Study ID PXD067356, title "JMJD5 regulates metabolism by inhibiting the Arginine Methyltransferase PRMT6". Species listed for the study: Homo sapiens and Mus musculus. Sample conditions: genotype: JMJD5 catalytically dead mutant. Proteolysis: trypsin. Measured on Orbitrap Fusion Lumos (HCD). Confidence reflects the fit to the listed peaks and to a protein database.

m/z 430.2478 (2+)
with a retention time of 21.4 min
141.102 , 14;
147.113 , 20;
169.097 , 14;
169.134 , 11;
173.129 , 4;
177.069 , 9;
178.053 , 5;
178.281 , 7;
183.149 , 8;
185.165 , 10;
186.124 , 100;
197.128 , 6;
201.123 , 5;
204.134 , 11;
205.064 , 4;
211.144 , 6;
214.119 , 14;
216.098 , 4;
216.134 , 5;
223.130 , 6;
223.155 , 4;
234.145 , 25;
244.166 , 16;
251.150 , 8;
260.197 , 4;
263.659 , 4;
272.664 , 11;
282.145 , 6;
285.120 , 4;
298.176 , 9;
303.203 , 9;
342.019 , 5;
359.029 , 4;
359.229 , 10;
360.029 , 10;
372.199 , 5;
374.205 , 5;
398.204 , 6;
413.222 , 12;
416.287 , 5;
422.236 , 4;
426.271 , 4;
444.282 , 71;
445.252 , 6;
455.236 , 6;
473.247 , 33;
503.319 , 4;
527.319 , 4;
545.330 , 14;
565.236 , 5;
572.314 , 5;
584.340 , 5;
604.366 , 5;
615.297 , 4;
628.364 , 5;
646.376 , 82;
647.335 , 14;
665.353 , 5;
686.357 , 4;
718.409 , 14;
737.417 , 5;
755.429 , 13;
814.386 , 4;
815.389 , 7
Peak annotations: 147.11 y1, 234.15 y2, 444.28 y4, 545.33 y5, 646.38 y6, 214.12 b2, 216.13 y2-H2O, 426.27 y4-H2O, 527.32 y5-H2O, 628.36 y6-H2O, 398.20 b4-H2O, 186.12 a2, 173.13 int(VT-CO), 183.15 int(PI-CO), 201.12 int(VT), 211.14 int(PI), 298.18 int(PIS)
Best match: NVTTPISK (confidence 0.99)
Mods: none | Calculated mass: 858.4811 Da | Mass error: -0.0 ppm | Explained intensity: 51% | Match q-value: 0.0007 | From protein: Abnormal spindle-like microcephaly-associated protein (ASPM, Q8IZT6) | Species: Homo sapiens | Observed mass: 858.481 Da | Order not fixed by the main ion series: N1-V2, P5-I6